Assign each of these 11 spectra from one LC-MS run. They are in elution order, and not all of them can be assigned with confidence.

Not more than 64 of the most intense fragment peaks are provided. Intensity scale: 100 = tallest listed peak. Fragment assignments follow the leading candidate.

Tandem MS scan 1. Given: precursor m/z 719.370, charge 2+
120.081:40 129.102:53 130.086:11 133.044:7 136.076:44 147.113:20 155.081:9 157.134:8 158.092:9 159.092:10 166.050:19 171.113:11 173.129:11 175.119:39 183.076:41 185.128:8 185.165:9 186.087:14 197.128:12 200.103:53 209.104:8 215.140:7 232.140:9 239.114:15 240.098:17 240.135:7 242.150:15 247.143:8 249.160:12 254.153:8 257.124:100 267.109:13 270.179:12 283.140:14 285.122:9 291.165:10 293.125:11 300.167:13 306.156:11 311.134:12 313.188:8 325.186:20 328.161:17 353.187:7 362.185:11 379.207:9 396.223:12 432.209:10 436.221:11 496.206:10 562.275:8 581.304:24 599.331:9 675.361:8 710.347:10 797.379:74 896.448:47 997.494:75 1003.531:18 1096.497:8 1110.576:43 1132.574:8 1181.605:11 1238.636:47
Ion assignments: 175.119: y1; 232.140: y2; 379.207: y3; 581.304: y5; 710.347: y6; 797.379: y7; 896.448: y8; 997.494: y9; 1110.576: y10; 1181.605: y11; 1238.636: y12; 200.103: b2; 257.124: b3; 328.161: b4; 158.092: y1-17; 362.185: y3-17; 183.076: b2-17; 239.114: b3-18; 240.098: b3-17; 311.134: b4-17; 300.167: a4; 157.134: internal AL-28; 185.128: internal AL; 186.087: internal QG; 197.128: internal LT-18; 215.140: internal LT; 242.150: internal GAL; 120.081: imm F
Call: AQGALTVSETTFGR
Estimated probability: 99%

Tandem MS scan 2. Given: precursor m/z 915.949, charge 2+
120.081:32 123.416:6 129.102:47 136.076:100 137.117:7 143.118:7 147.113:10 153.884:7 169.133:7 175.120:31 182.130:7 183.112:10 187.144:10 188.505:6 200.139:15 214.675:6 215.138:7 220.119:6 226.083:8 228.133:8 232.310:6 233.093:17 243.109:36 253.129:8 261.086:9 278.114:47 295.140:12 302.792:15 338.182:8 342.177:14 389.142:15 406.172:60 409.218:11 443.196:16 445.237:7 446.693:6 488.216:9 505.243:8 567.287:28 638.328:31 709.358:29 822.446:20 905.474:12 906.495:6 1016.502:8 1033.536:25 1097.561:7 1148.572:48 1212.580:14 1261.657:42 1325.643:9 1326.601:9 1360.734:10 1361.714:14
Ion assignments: 175.120: y1; 338.182: y2; 409.218: y3; 567.287: y5; 638.328: y6; 709.358: y7; 822.446: y8; 1097.561: y10; 1212.580: y11; 1325.643: y12; 278.114: b2; 406.172: b3; 505.243: b4; 1033.536: y10-64; 1148.572: y11-64; 1261.657: y12-64; 261.086: b2-17; 389.142: b3-17; 488.216: b4-17; 200.139: internal QV-28; 228.133: internal QV; 243.109: internal NQ; 342.177: internal NQV; 136.076: imm Y
Call: YNQVIDQM(+15.99)LAAGTAYR via the M+1 peak
Estimated probability: 99%

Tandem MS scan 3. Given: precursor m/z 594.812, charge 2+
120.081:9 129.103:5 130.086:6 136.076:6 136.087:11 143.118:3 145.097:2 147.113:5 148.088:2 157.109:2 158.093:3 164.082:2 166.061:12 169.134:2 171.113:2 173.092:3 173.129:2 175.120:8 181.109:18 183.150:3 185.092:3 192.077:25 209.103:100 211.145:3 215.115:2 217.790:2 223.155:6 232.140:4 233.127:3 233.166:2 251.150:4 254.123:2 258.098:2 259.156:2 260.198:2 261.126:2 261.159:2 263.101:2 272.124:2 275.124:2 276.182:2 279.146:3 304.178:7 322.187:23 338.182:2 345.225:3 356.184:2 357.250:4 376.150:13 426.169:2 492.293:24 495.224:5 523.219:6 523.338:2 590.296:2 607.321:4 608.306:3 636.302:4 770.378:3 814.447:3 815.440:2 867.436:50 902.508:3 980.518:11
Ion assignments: 175.120: y1; 232.140: y2; 345.225: y3; 492.293: y4; 607.321: y5; 770.378: y6; 867.436: y7; 980.518: y8; 209.103: b2; 322.187: b3; 157.109: y1-18; 158.093: y1-17; 215.115: y2-17; 590.296: y5-17; 304.178: b3-18; 181.109: a2; 143.118: internal LG-28; 171.113: internal LG; 183.150: internal LP-28; 211.145: internal LP; 223.155: internal HL-28; 233.166: internal FL-28; 251.150: internal HL; 261.159: internal FL; 263.101: internal DF; 376.150: internal PYD; 426.169: internal YDF; 523.219: internal PYDF; 636.302: internal PYDFL; 120.081: imm F; 136.076: imm Y
Call: AHLPYDFLGR
Estimated probability: 99%

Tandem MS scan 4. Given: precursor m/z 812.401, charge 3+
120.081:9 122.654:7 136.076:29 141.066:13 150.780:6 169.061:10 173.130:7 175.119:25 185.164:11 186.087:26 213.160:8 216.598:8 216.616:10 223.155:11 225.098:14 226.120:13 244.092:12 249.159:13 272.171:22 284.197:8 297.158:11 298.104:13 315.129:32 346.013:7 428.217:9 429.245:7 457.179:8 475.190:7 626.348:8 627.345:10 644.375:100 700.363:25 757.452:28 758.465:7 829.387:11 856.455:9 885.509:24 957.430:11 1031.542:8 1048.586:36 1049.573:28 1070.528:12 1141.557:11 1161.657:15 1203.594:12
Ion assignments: 175.119: y1; 644.375: y6; 757.452: y7; 885.509: y8; 1048.586: y9; 1161.657: y10; 186.087: b2; 315.129: b3; 428.217: b4; 429.245: y4-17; 627.345: y6-17; 1031.542: y9-17; 169.061: b2-17; 298.104: b3-17; 225.098: internal SH; 244.092: internal NE; 475.190: internal SHSY; 136.076: imm Y
Call: ANELM(+15.99)SHSYSHLYQLPTTGLR via the M+1 peak
Estimated probability: 90%

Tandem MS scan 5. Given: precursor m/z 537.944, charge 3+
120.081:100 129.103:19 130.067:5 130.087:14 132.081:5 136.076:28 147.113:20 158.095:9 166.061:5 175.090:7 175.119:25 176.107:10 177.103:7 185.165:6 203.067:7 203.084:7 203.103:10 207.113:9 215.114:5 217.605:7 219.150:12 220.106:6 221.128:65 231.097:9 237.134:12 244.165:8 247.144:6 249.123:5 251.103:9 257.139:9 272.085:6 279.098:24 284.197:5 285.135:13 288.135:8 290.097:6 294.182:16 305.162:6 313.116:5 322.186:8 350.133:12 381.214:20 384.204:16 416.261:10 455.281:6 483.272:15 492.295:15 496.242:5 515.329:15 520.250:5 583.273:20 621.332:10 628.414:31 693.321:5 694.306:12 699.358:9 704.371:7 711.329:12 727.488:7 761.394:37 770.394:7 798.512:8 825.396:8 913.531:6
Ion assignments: 147.113: y1; 294.182: y2; 381.214: y3; 496.242: y4; 583.273: y5; 711.329: y6; 247.144: b2; 483.272: b4; 129.103: y1-18; 130.087: y1-17; 693.321: y6-18; 694.306: y6-17; 699.358: b6-18; 770.394: b7-18; 219.150: a2; 272.085: internal SDS-18; 290.097: internal SDS; 350.133: internal DSF; 384.204: internal FVH; 120.081: imm F
Call: VFVHFSAIQSDSFK
Estimated probability: 99%

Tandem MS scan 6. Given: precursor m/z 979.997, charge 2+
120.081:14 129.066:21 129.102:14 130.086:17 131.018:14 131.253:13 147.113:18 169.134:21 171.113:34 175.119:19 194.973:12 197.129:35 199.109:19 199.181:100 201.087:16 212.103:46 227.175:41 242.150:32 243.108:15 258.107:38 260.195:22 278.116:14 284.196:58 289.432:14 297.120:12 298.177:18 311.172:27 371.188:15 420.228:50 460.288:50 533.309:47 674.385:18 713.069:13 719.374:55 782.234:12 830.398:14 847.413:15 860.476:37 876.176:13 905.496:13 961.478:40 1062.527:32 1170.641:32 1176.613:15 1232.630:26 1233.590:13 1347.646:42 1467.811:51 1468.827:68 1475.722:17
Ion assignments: 147.113: y1; 260.195: y2; 420.228: y3; 533.309: y4; 719.374: y6; 961.478: y8; 1062.527: y9; 1232.630: y11; 1347.646: y12; 1475.722: y14; 227.175: b2; 284.196: b3; 129.102: y1-18; 130.086: y1-17; 830.398: y7-17; 199.181: a2; 129.066: internal GA; 171.113: internal IG; 201.087: internal AE; 242.150: internal IGA; 243.108: internal NQ; 258.107: internal GAE
Call: IIGAEGAN(+0.98)GLTNQGELC(+57.02)LK
Estimated probability: 90%

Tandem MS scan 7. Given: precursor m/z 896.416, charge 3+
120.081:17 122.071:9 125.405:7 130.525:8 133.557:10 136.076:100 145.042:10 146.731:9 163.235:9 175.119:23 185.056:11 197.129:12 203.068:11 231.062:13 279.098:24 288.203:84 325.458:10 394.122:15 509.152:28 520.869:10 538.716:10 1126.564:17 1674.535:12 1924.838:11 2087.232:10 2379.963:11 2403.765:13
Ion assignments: 175.119: y1; 288.203: y2; 1126.564: y9; 231.062: b2; 394.122: b3; 509.152: b4; 203.068: a2; 279.098: internal DY; 136.076: imm Y
Call: DDYDILYSGAEGYVAHEC(+57.02)IIDIR
Estimated probability: 90%

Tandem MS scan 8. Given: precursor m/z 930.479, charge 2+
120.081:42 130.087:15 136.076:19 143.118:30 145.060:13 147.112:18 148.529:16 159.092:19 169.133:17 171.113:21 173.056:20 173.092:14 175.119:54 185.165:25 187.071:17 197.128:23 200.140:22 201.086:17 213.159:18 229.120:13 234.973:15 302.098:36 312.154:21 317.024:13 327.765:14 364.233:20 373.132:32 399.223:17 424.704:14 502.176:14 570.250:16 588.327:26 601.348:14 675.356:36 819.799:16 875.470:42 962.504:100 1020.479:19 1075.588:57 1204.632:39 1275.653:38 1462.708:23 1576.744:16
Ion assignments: 175.119: y1; 588.327: y5; 675.356: y6; 875.470: y8; 962.504: y9; 1075.588: y10; 1204.632: y11; 1576.744: y15; 171.113: b2; 399.223: b4; 143.118: a2; 145.060: internal SG; 173.056: internal N(+0.98)G; 173.092: internal EA-28; 187.071: internal GE; 201.086: internal EA; 229.120: internal LN(+0.98); 302.098: internal N(+0.98)GE; 373.132: internal N(+0.98)GEA; 159.092: imm W
Call: LGLN(+0.98)GEAELSSLSGGWLR
Estimated probability: 90%

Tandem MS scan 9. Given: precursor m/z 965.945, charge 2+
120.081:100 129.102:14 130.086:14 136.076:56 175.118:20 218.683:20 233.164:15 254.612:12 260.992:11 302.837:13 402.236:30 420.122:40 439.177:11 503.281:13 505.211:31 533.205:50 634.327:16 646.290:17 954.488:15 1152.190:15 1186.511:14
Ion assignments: 402.236: y4; 503.281: y5; 634.327: y6; 420.122: b3; 533.205: b4; 646.290: b5; 129.102: y1-18; 130.086: y1-17; 505.211: a4; 120.081: imm F
Call: C(+39.99)EFILVWDNHMTPSAK
Estimated probability: 40%
Runners-up: something unlisted 60%

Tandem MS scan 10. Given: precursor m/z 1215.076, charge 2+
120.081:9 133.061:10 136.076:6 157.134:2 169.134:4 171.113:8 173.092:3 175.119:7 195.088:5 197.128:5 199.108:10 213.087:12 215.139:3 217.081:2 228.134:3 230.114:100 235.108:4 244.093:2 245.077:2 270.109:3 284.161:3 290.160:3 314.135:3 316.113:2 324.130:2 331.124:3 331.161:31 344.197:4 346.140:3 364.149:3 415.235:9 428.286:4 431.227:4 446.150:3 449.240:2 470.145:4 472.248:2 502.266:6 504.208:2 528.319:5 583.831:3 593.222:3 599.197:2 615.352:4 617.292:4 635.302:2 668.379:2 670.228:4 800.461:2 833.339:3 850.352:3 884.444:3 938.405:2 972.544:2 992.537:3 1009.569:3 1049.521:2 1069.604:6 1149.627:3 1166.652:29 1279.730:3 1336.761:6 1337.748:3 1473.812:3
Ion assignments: 133.061: y1; 230.114: y2; 331.161: y3; 235.108: b2; 364.149: b3; 593.222: b5; 850.352: b8; 213.087: y2-17; 314.135: y3-17; 346.140: b3-18; 833.339: b8-17; 169.134: internal PV-28; 171.113: internal LG; 197.128: internal PV; 199.108: internal TP; 215.139: internal IT; 217.081: internal SE; 244.093: internal EN; 284.161: internal VSP; 331.124: internal SEN; 344.197: internal PVF; 415.235: internal PVFA; 431.227: internal SPVF; 446.150: internal SEND; 449.240: internal YAIT; 528.319: internal PVFAL; 120.081: imm F; 136.076: imm Y
Call: FSENDTGVSPVFALGTEYAITPN
Estimated probability: 85%
Runners-up: something unlisted 15%

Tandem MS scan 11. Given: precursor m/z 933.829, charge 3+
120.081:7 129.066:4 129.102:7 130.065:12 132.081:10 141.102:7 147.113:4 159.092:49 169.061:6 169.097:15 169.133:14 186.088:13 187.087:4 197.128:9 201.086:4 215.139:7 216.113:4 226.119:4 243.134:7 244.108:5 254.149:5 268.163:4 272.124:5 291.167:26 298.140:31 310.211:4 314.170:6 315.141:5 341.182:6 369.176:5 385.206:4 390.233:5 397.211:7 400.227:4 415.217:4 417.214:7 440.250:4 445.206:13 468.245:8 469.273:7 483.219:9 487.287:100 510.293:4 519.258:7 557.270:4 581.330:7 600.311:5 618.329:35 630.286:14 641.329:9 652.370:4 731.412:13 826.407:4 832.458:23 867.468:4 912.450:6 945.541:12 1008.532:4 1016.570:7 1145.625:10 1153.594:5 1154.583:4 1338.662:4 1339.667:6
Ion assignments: 147.113: y1; 291.167: y3; 390.233: y4; 487.287: y5; 618.329: y6; 731.412: y7; 832.458: y8; 945.541: y9; 1016.570: y10; 1145.625: y11; 186.088: b2; 483.219: b5; 630.286: b6; 826.407: b8; 129.102: y1-18; 469.273: y5-18; 600.311: y6-18; 169.061: b2-17; 129.066: internal AG; 141.102: internal PA-28; 169.097: internal PA; 169.133: internal PV-28; 197.128: internal PV; 201.086: internal AE; 215.139: internal LT; 226.119: internal QP; 243.134: internal IE; 254.149: internal PVG; 298.140: internal PAE; 314.170: internal IEA; 341.182: internal PVGS; 415.217: internal EALT; 445.206: internal W(+15.99)IE; 641.329: internal PAEFPV; 120.081: imm F; 159.092: imm W
Call: GQPAEFPVNGVIAGW(+15.99)IEALTLMPVGSK via the M+2 peak
Estimated probability: 85%
Runners-up: something unlisted 15%

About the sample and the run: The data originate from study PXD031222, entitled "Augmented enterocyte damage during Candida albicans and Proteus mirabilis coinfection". Species listed for the study: Candida albicans and Proteus mirabilis HI4320. Sample details: strain: HI4320; medium: KBM cell culture medium; treatment: none (unconditioned medium); time: 5 h. Protein digestion was performed with trypsin. Instrument = Q Exactive HF.